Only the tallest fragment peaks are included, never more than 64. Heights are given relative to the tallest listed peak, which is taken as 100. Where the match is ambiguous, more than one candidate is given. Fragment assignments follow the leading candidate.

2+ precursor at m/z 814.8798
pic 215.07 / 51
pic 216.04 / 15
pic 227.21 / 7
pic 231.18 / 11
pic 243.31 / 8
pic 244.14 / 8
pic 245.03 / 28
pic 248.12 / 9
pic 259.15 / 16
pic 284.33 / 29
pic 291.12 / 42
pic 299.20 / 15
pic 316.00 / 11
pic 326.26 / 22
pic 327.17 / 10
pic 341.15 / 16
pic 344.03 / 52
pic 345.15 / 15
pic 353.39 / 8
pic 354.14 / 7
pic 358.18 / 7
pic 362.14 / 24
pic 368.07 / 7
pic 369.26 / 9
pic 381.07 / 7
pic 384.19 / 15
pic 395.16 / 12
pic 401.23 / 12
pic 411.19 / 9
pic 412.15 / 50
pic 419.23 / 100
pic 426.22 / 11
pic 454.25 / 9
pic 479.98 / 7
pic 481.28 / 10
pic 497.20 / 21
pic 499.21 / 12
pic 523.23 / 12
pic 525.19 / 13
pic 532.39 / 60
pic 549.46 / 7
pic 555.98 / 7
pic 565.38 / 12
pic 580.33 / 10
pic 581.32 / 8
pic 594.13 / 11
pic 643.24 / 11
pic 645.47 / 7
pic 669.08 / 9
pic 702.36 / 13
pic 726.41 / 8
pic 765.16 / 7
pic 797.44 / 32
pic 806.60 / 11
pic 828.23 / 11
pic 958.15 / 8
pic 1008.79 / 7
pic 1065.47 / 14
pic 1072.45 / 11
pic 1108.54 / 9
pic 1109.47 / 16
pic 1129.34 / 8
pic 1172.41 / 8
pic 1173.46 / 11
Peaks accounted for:
- y2, 248.12
- y3, 395.16
- y4, 523.23
- y5, 580.33
- y7, 828.23
- y10, 1172.41
- y11++, 643.24
- b2, 215.07
- b3, 344.03
- y2-NH3, 231.18
- b3-H2O, 326.26
- a3, 316.00
Suggested sequence: VDEITNETM[Oxidation]GQFTK [99%]
Molecular formula: C68H109N17O27S; Mass error: +3.1 ppm; Explained intensity: 21%; Bond coverage: 8 of 13; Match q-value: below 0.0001; Protein: Nucleoid-associated protein YaaK (yaaK, P24281); Protein's organism: Bacillus subtilis; Precursor neutral mass: 1627.745 Da

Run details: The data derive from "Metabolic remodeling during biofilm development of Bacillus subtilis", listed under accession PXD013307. Sampled organism(s): Bacillus subtilis subsp. subtilis NCIB 3610 = ATCC 6051 = DSM 10. Conditions of this sample: strain: NCIB 3610; material: pellicle biofilm cells; time: 32 h. Protein digestion was performed with trypsin. Fragmented by HCD. Fragment m/z values are accurate only to about 0.5.